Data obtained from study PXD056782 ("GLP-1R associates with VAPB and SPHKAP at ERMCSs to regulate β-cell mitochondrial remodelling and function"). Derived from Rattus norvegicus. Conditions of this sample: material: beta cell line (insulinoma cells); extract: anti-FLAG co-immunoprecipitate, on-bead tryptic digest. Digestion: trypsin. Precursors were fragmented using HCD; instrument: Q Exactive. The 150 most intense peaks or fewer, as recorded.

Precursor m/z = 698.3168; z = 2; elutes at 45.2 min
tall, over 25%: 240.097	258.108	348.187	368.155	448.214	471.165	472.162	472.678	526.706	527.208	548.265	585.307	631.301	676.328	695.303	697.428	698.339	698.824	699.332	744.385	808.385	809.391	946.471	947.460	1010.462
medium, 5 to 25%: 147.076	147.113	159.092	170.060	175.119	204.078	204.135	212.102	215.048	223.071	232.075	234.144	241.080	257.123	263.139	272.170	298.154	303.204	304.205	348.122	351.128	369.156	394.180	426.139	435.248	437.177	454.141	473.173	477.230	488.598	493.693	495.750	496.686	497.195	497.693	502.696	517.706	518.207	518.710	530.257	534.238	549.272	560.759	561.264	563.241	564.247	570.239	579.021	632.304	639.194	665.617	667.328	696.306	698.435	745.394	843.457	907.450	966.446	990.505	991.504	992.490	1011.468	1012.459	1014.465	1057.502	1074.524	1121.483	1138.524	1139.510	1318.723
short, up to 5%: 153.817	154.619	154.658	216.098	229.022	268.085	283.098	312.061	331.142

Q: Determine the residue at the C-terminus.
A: K, that is, lysine.

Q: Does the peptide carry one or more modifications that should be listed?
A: Yes, as follows: oxidation on M7.

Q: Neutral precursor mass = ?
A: With 1.00728 as the proton mass, (m/z − 1.00728) × 2 = 1394.619 Da.

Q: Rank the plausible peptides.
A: EQQCVIM(+15.99)AENSK (0.99)

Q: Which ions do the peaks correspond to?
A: b2-H2O 240.097; y7 808.385; y7-CH4SO 744.385; y6 695.303; b3-H2O 368.155; b4-H2O 471.165; y5 548.265; y3 348.187; y9 1010.462; y6-CH4SO 631.301; y7 iso1 809.391; b2 258.108; y10-H2O 2+ 560.759; y1 147.113; y4 477.230; y8 907.450; y8-CH4SO 843.457; y10 1138.524; y6 iso1 696.306; y10-CH4SO 1074.524; y7-CH4SO iso1 745.394; y9 iso1 1011.468; y5 iso1 549.272; int. QC 232.075; y2 234.144; int. QQ 257.123; y10-H2O 2+ iso1 561.264; y6-CH4SO iso1 632.304; int. M(+15.99)AE 348.122; y5-H2O 530.257; b3-H2O iso1 369.156; b2-NH3 241.080; int. QC-CO 204.078; int. QCV 331.142

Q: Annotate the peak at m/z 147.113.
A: The peak at m/z 147.113 comes from y1, that is, the last residue (K), charge 1+.

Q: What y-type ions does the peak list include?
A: y1, y2, y3, y4, y5, y6, y7, y8, y9 and y10.

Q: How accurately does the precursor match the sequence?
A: The calculated m/z comes out at 698.3158, for an error of +1.5 ppm.